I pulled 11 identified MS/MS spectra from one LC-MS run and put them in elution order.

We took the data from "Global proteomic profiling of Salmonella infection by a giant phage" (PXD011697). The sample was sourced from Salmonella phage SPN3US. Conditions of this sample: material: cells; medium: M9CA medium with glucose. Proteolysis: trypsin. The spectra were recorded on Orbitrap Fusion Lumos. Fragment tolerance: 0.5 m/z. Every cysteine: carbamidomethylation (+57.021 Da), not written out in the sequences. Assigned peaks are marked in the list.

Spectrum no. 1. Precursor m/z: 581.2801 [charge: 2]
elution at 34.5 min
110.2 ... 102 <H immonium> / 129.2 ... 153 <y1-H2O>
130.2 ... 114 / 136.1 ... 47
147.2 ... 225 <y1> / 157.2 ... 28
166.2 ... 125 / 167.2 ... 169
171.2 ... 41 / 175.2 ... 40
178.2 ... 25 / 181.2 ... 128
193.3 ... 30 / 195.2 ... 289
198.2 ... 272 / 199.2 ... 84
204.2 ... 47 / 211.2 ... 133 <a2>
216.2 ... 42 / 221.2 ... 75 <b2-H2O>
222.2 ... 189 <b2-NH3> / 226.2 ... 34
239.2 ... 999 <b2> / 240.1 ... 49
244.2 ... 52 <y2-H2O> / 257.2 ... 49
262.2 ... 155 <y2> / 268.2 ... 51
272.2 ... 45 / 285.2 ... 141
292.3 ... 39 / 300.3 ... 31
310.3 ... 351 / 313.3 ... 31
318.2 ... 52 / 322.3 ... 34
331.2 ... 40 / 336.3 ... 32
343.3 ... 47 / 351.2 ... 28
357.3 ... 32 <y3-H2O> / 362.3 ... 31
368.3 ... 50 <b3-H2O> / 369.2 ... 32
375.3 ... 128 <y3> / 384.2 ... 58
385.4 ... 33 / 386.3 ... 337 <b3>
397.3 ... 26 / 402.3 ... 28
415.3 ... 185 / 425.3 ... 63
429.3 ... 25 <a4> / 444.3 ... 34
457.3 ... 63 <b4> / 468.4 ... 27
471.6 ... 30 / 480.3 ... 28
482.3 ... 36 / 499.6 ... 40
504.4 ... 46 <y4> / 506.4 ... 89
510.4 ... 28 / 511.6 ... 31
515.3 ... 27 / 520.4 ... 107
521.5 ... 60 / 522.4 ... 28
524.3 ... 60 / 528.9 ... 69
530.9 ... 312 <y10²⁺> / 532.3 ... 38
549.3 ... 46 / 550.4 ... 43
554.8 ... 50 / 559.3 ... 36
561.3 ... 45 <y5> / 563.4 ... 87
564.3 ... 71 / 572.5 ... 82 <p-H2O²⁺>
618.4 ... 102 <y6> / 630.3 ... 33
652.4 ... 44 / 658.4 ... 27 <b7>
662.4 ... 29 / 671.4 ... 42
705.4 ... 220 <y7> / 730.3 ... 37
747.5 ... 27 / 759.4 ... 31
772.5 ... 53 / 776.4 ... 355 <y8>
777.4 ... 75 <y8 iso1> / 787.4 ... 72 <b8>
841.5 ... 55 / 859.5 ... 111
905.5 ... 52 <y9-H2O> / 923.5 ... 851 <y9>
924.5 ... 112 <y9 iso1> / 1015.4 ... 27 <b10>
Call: THFASGGELDK
P(correct): 99%
Cleavages seen: 10 of 10; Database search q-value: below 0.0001

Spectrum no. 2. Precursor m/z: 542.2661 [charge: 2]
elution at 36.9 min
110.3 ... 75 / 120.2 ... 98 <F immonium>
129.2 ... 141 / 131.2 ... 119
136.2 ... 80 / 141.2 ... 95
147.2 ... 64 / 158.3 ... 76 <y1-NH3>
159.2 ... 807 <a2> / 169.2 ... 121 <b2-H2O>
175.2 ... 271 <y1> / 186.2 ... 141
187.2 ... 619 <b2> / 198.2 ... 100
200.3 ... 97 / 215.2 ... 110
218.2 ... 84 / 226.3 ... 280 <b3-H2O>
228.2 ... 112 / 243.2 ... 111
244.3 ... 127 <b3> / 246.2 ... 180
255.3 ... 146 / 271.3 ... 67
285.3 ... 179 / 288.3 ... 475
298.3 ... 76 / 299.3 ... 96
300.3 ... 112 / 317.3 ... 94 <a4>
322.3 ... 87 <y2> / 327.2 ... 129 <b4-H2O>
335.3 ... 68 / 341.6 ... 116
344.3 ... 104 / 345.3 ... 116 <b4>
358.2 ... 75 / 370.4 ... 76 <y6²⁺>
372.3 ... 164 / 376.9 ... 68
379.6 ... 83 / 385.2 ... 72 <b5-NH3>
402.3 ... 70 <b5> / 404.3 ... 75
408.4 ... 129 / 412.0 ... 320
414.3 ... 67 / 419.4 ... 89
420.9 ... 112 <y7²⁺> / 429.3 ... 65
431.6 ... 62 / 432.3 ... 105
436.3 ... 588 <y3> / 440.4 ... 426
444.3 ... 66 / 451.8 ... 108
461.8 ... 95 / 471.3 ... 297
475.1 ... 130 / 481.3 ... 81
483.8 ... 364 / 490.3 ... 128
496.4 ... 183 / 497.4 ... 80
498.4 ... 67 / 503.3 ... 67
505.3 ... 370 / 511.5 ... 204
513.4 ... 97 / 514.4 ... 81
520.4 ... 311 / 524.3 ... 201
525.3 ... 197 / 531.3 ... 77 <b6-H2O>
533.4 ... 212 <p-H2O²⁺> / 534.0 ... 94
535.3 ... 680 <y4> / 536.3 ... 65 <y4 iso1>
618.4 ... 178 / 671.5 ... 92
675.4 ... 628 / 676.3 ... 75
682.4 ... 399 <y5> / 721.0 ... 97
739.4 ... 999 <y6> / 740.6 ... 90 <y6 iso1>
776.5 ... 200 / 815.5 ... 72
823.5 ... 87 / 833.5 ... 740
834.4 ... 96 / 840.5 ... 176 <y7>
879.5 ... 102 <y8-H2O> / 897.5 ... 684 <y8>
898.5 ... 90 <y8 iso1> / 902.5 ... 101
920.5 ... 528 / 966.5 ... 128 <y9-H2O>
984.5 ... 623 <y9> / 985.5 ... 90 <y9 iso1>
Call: VSGTGFVNM[+15.9949]R
P(correct): 99%
Cleavages seen: 9 of 9; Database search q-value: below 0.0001; Protein: Uncharacterized protein (SPN3US_0022, G5DEB5); Location: 264-273

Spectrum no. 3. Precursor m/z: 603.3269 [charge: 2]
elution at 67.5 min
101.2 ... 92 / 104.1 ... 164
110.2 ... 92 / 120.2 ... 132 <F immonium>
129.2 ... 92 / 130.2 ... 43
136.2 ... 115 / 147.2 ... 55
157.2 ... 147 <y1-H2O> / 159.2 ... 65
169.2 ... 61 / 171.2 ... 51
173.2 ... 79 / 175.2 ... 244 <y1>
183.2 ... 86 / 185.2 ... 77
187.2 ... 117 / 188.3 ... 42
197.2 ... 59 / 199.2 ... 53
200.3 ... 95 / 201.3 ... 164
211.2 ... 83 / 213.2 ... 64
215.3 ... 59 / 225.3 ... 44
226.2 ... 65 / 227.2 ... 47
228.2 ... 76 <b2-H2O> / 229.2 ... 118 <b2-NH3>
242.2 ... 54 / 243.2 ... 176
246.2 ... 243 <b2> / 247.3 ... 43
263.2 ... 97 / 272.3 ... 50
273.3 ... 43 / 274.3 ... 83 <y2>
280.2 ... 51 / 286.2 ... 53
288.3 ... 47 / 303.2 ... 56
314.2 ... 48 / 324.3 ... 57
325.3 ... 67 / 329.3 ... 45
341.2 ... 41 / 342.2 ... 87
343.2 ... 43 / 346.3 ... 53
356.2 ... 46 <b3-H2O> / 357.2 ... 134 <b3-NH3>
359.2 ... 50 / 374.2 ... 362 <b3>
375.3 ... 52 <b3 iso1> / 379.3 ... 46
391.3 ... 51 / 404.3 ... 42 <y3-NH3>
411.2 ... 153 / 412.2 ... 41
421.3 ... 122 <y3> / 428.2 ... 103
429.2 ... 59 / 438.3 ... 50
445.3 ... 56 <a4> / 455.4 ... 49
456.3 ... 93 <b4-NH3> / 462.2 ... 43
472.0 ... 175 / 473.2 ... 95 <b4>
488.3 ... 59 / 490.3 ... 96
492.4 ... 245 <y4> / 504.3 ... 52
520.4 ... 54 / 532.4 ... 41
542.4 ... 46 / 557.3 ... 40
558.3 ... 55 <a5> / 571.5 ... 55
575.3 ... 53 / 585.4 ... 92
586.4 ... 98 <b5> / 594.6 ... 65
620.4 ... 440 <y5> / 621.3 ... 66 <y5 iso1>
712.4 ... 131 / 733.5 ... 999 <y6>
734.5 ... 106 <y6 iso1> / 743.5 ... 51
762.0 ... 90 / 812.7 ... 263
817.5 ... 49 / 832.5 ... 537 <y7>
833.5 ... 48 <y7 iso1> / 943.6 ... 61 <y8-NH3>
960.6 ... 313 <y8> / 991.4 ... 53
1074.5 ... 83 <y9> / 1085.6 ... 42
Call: MNQVLQAFVR
P(correct): 99%
Cleavages seen: 9 of 9; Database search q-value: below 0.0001; Protein: Putative DNA-directed RNA polymerase beta' subunit (SPN3US_0035, G5DEC8); Location: 194-203

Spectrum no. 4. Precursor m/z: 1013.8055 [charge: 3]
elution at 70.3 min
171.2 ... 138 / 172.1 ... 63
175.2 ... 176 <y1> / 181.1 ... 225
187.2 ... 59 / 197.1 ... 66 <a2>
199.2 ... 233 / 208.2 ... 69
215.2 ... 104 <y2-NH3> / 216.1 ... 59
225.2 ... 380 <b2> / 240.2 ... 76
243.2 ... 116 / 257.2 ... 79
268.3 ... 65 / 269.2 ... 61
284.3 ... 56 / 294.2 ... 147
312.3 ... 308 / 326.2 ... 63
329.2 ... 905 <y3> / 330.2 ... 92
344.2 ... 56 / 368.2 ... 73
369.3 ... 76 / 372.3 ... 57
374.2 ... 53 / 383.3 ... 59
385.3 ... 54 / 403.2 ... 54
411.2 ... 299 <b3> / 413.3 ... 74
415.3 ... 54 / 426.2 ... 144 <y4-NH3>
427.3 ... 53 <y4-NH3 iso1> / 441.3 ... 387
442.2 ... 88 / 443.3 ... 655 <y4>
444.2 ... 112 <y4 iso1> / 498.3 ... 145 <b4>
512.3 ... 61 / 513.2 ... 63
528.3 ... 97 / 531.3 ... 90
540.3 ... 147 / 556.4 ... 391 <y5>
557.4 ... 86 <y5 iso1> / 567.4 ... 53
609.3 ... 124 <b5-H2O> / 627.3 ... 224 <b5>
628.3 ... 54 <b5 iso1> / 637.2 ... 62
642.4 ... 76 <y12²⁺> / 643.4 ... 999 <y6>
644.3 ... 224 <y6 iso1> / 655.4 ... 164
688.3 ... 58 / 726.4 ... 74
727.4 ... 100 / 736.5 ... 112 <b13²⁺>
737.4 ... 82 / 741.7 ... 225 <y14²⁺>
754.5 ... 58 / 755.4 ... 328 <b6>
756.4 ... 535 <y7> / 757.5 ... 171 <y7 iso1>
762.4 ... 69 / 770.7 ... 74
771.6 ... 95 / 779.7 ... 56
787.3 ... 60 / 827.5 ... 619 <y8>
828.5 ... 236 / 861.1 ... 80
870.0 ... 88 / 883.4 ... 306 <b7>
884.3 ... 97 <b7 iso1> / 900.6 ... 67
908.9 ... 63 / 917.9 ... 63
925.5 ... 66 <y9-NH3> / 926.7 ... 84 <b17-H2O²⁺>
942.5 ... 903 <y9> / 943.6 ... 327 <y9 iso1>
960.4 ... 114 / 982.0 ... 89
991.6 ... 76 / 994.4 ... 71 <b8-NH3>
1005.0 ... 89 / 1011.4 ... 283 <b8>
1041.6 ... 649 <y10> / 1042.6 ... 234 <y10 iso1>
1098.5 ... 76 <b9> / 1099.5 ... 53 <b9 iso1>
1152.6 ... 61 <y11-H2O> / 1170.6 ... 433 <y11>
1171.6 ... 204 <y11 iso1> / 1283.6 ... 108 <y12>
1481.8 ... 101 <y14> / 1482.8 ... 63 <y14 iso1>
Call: SHWSEQQQSSDNGSPTLEVDALSLNPGR
P(correct): 99%
Cleavages seen: 21 of 27; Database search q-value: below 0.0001

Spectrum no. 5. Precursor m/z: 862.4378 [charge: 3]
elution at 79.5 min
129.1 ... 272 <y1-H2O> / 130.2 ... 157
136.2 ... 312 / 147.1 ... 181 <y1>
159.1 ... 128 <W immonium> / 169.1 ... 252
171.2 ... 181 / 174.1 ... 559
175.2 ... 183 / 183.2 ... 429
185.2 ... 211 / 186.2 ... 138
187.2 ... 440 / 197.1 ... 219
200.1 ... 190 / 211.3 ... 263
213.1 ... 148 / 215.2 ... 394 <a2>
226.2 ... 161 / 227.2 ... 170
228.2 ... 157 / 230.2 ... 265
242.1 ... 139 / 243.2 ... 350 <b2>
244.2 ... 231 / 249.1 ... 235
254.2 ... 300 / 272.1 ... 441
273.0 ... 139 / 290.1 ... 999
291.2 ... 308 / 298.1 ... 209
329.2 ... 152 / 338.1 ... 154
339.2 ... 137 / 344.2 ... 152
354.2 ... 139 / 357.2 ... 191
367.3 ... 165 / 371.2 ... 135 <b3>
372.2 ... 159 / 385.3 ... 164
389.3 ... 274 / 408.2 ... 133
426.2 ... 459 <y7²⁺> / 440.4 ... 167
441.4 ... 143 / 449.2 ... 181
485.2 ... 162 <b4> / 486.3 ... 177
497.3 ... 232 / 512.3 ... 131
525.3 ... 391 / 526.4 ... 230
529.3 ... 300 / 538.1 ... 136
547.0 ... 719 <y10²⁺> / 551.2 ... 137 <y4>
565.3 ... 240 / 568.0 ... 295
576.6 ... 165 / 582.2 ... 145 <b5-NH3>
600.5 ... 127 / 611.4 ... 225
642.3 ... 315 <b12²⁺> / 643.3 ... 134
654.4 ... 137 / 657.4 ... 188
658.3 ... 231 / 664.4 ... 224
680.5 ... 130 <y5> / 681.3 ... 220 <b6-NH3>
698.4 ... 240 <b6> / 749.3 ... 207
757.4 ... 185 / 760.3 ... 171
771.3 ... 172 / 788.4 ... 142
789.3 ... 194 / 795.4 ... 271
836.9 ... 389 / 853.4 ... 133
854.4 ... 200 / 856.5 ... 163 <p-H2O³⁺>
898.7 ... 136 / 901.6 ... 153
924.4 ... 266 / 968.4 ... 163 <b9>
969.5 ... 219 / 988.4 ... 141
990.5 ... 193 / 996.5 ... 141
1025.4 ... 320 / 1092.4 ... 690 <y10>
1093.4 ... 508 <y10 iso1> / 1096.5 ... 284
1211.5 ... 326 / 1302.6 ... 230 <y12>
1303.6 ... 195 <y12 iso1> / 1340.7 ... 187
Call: IEQNNVAQATTIPIPGSNGEFAWK
P(correct): 90%
Cleavages seen: 11 of 23; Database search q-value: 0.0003

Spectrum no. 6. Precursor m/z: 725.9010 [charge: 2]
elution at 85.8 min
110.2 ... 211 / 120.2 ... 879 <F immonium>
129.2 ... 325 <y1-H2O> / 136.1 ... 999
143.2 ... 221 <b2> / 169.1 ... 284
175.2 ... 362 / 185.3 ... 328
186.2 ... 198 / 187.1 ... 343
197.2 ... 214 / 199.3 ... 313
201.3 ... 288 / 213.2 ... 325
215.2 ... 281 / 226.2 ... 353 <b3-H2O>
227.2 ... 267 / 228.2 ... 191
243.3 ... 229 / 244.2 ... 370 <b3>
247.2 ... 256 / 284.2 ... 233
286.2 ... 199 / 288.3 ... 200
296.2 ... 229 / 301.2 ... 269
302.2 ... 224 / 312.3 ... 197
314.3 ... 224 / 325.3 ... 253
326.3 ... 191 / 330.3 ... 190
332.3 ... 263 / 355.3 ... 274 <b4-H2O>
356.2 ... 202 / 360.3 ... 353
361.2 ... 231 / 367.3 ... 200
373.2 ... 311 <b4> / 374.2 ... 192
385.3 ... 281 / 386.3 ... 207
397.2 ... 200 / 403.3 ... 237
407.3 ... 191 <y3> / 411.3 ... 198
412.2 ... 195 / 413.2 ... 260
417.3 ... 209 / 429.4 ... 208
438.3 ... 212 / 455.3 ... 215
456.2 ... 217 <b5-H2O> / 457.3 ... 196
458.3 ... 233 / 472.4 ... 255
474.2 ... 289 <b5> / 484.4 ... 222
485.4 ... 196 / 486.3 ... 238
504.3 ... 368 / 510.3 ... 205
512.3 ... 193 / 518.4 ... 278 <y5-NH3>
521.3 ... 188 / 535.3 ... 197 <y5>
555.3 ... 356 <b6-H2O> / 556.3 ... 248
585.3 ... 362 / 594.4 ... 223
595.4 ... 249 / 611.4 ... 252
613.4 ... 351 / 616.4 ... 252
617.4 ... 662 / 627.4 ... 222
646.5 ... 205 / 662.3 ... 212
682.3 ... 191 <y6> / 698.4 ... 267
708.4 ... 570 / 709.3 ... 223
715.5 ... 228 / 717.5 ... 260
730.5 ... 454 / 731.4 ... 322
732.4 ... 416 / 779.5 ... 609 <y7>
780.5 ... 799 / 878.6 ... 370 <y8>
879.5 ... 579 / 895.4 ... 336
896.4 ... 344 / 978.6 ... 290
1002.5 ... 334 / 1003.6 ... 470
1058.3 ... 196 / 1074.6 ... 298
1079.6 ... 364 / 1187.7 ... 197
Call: AATETVVPFGAIFK
P(correct): 90%
Cleavages seen: 9 of 13; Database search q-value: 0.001

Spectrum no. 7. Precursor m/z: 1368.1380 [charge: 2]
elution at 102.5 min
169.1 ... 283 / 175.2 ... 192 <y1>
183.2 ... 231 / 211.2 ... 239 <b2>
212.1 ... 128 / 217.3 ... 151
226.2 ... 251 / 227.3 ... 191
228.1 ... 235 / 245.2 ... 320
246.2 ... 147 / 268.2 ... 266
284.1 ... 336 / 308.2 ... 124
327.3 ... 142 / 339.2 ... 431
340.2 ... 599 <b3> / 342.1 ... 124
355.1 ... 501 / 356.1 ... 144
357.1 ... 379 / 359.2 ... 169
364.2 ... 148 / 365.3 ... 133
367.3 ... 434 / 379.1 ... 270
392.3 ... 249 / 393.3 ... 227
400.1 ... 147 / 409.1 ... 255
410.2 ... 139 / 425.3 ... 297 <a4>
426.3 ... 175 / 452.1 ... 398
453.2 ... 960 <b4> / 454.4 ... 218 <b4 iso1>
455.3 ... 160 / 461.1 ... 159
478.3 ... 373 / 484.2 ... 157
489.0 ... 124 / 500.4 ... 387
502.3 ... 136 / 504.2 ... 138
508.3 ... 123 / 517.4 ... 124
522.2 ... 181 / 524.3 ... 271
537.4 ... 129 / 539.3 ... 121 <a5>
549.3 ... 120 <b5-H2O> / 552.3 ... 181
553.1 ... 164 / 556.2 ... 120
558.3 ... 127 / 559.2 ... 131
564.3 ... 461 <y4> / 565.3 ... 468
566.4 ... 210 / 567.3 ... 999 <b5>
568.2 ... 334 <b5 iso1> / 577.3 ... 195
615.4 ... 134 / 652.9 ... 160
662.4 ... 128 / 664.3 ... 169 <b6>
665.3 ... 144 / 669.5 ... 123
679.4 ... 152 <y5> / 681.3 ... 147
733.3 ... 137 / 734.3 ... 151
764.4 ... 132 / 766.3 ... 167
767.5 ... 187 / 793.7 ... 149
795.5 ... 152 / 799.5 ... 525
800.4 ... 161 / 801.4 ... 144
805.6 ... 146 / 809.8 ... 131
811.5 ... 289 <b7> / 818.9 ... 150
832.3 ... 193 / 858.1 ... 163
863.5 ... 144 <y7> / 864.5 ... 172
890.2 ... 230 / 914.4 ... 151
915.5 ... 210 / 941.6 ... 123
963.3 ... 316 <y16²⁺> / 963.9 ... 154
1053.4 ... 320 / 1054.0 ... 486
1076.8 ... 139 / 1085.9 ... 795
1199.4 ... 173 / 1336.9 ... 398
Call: [-17.0265]-QVELNPFFCPDADKLDALDELM[+15.9949]R
P(correct): 99%
Cleavages seen: 10 of 22; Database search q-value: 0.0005

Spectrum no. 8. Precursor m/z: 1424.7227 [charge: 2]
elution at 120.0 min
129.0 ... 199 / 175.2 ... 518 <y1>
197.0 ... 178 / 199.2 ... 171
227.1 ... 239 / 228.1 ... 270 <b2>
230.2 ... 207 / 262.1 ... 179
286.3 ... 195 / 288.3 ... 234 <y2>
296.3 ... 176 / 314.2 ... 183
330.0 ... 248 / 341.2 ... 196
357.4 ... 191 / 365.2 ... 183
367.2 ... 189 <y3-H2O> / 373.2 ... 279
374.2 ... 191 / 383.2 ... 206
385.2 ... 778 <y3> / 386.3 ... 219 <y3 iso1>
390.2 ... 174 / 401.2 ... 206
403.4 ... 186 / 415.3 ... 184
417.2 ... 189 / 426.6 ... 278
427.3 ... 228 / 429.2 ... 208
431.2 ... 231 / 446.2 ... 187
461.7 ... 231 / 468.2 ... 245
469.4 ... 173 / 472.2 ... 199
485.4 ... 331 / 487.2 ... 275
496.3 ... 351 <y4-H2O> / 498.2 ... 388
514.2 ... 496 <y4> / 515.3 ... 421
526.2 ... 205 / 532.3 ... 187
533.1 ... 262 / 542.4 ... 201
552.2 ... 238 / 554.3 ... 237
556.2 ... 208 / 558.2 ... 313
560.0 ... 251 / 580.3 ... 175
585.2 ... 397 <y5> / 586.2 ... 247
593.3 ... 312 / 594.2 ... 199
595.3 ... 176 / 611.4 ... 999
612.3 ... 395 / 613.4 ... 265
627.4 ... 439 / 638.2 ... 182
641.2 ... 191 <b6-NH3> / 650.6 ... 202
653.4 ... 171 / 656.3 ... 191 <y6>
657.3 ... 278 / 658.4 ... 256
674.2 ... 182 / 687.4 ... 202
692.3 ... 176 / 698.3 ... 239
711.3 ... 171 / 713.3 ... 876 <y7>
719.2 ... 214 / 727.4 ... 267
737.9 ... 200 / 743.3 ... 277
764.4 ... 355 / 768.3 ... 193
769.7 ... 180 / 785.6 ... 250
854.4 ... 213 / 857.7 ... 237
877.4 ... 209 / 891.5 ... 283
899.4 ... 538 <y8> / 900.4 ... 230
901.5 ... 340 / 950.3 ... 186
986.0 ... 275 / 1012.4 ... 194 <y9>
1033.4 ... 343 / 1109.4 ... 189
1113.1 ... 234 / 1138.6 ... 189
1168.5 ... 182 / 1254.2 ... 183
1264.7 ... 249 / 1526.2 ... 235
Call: LNM[+15.9949]GPEFLSAFTVGDQLLWGAAEPLR
P(correct): 90%
Cleavages seen: 10 of 25; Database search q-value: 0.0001

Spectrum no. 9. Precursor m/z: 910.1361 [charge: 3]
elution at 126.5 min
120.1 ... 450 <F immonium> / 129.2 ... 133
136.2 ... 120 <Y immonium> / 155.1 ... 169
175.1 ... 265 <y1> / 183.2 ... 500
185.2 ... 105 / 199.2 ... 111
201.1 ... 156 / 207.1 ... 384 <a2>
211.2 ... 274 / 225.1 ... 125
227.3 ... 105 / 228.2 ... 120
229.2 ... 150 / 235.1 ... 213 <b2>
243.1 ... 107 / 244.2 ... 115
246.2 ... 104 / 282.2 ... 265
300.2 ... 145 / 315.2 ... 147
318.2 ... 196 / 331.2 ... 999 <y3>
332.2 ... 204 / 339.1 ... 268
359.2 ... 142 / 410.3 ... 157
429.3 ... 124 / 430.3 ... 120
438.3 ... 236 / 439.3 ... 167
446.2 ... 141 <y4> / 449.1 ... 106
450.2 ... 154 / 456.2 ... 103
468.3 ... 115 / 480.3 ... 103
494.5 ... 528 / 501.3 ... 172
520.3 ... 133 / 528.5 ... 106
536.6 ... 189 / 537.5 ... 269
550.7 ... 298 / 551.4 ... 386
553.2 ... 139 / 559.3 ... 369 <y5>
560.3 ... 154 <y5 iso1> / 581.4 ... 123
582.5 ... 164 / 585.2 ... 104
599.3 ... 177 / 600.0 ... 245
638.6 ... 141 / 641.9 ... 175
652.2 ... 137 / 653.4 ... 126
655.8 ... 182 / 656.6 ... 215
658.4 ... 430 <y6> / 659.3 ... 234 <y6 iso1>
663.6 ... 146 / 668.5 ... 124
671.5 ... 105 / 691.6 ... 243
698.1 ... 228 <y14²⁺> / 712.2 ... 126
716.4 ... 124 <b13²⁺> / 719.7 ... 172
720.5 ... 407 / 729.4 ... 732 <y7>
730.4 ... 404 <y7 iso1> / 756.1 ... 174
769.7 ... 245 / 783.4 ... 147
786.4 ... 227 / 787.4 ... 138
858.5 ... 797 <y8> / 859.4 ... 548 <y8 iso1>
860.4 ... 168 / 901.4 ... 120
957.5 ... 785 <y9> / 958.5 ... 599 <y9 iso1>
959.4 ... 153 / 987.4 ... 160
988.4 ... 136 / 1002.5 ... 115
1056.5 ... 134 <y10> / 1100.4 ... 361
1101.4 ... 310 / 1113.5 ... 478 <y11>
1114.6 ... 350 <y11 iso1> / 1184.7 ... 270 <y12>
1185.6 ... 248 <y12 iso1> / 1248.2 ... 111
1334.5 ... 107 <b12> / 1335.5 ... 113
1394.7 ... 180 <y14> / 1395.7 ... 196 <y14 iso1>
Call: FSPGYMAMAHQLPIAGVVEAVIDGVR
P(correct): 99%
Cleavages seen: 14 of 25; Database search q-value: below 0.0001

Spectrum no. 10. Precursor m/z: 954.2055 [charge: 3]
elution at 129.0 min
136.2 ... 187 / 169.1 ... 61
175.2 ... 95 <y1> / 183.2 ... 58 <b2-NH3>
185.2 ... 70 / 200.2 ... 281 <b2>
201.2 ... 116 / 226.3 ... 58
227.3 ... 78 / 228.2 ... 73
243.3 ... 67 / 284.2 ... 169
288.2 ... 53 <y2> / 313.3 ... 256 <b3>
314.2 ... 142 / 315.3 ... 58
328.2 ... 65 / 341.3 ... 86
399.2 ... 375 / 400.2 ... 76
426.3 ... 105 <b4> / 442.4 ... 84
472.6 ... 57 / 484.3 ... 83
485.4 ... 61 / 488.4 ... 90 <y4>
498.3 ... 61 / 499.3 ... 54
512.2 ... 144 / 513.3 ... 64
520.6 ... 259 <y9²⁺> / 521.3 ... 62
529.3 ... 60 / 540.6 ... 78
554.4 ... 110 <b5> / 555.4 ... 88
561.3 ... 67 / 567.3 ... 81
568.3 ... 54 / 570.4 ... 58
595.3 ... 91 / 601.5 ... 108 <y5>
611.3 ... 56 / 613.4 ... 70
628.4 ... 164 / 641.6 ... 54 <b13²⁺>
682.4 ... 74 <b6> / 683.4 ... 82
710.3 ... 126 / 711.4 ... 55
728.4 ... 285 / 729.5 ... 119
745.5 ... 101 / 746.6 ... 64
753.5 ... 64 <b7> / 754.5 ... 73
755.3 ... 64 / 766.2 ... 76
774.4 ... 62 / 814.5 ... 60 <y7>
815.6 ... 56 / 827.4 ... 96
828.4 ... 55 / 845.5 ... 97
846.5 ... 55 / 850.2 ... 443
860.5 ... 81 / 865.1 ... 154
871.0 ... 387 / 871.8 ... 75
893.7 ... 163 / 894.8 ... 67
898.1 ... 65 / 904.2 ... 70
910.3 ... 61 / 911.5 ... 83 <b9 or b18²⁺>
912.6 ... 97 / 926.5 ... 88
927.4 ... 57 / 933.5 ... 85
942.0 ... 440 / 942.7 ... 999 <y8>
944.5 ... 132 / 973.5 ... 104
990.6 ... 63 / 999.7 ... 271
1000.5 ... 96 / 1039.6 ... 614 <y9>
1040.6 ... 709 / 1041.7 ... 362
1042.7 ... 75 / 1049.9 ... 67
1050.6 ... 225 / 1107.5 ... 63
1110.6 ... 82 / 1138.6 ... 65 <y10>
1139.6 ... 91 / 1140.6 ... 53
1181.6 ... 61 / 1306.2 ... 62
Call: AQILQQAGTSVLAQANQVPQNVLSLLR
P(correct): 99%
Cleavages seen: 15 of 26; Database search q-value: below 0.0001

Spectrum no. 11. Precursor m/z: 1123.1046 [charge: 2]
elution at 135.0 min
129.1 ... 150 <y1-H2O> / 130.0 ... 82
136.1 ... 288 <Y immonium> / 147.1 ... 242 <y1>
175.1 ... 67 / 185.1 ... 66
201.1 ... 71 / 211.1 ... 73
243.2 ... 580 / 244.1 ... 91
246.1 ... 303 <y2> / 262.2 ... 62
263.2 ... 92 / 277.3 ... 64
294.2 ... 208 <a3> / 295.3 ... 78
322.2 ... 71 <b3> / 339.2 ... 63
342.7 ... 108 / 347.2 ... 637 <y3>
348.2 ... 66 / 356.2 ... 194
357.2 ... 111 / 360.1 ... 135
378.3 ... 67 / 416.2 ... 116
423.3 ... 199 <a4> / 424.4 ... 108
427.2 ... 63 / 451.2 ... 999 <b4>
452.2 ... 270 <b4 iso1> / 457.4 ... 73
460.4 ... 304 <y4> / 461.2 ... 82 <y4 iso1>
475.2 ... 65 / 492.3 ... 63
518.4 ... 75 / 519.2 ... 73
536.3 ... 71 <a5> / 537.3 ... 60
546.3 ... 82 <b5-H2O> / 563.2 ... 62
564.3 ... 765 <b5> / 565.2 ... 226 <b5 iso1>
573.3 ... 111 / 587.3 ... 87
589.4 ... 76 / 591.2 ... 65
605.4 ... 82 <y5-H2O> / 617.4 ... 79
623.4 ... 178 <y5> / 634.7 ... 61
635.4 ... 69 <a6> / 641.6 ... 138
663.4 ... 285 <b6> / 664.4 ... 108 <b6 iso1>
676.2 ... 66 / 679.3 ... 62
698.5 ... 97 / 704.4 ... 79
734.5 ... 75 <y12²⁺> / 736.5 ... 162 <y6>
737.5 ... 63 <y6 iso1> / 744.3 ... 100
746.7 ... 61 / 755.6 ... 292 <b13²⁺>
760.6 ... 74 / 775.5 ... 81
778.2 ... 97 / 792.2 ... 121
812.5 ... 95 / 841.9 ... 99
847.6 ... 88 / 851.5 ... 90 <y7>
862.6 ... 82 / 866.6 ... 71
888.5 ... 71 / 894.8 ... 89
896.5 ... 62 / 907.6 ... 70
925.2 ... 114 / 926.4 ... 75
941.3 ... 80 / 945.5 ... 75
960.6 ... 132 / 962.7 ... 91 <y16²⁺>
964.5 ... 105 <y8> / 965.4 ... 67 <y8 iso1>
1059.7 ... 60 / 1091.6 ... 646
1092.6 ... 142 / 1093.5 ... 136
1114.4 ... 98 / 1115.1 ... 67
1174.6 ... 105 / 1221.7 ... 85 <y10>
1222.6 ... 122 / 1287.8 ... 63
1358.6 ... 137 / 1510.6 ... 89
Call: [-17.0265]-QPLELVDM[+15.9949]VEKLDLYITVK
P(correct): 99%
Cleavages seen: 14 of 18; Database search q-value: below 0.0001